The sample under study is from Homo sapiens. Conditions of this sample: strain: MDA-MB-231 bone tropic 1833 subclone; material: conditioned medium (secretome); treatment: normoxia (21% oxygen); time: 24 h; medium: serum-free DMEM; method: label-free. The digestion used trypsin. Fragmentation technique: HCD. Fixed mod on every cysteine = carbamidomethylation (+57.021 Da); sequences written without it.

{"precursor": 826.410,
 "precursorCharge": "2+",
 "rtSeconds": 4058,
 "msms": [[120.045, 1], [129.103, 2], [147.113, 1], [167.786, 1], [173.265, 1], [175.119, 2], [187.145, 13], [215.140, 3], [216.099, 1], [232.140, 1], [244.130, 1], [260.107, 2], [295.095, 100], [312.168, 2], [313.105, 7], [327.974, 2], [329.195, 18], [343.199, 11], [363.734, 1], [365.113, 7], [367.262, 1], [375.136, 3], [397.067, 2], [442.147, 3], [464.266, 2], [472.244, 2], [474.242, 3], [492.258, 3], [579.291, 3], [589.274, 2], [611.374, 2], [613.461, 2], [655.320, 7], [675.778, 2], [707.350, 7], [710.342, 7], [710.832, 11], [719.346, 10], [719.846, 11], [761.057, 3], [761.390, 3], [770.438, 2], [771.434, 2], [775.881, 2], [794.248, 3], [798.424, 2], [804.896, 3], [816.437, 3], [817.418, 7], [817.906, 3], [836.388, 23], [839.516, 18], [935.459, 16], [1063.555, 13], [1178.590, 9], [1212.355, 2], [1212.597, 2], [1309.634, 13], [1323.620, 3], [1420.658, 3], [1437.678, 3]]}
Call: TLQMDKVEQSYPGR
Est. probability: 99%
Modifications: none
Chemical formula: C70H114N20O24S
Backbone bonds with an ion: 13 of 13
Taxon: Homo sapiens
Precursor neutral mass: 1650.805 Da
Peak assignments:
ion	m/z
y7	836.388
y3	329.195
y8	935.459
y9	1063.555
y11	1309.634
a2	187.145
y12²⁺ isotope	719.846
b3	343.199
b12²⁺	710.832
y12²⁺	719.346
y10	1178.590
y12-H2O²⁺	710.342
y6	707.350
prec-H2O²⁺	817.418
y11²⁺	655.320
b7	816.437
prec-NH3²⁺	817.906
y5	579.291
b12	1420.658
int QMD	375.136
b2	215.140
b11	1323.620
y12	1437.678
b4	474.242
y4	492.258
b5	589.274
y1	175.119
y3-NH3	312.168
y13²⁺	775.881
b7-H2O	798.424
int DKVE	472.244
int QM	260.107
int QS	216.099
y2	232.140
int DK	244.130